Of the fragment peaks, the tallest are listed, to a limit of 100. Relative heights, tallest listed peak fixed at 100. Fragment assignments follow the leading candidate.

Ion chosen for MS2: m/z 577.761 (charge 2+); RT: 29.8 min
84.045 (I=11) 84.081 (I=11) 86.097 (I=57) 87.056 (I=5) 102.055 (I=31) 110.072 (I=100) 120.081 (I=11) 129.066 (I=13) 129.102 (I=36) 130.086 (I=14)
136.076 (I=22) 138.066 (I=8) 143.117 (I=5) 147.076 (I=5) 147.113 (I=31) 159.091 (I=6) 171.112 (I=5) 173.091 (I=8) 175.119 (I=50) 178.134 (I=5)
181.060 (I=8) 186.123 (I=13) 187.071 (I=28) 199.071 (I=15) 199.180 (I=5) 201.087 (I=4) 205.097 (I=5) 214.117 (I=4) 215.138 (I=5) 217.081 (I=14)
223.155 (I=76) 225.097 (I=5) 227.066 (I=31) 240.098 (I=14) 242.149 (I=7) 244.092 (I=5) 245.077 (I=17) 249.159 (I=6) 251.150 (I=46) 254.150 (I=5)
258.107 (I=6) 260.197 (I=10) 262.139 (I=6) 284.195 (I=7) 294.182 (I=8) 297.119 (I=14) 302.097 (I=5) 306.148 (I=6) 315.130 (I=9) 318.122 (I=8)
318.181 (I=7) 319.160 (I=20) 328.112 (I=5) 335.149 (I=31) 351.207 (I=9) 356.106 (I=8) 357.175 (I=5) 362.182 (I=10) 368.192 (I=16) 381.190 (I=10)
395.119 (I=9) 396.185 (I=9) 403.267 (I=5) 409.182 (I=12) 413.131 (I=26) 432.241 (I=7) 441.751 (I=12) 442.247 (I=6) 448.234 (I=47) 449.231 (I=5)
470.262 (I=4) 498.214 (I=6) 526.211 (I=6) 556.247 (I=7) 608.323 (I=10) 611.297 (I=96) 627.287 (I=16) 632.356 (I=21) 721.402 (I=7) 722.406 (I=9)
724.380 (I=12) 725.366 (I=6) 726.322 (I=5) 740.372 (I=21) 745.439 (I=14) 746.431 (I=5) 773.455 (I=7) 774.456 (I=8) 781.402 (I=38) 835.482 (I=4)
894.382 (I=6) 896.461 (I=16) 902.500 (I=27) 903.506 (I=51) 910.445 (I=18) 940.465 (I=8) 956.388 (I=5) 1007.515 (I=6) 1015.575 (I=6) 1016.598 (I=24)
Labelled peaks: {"imm E-H2O": 84.045, "imm L/I": 86.097, "a1": 102.055, "imm Y": 136.076, "y1": 175.119, "a2": 217.081, "b2-H2O": 227.066, "b2": 245.077, "int DEG": 302.097, "y4 2+": 306.148, "y2-NH3": 318.122, "y2": 335.149, "b3-H2O": 356.106, "b4-H2O": 413.131, "y3": 448.234, "b5-H2O": 526.211, "y4": 611.297, "y5": 724.380, "y6": 781.402, "y7": 910.445}
Ranked matches:
#1 EDEGLYIC(cam)R, probability 99%
Modifications: carbamidomethylation on C8
Elemental formula: C48H75N13O18S
Explained intensity: 34%
Cleavages seen: 7 of 8
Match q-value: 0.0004
Precursor neutral mass: 1153.507 Da

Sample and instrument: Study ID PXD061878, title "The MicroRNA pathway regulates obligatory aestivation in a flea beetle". Derived from Psylliodes chrysocephalus. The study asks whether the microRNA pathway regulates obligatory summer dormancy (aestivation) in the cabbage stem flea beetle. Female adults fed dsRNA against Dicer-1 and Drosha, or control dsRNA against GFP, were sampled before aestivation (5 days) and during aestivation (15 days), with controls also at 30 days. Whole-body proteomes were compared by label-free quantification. Conditions of this sample: material: whole body, adult females (pool of 4). Protease: trypsin. These are HCD spectra acquired on Q Exactive.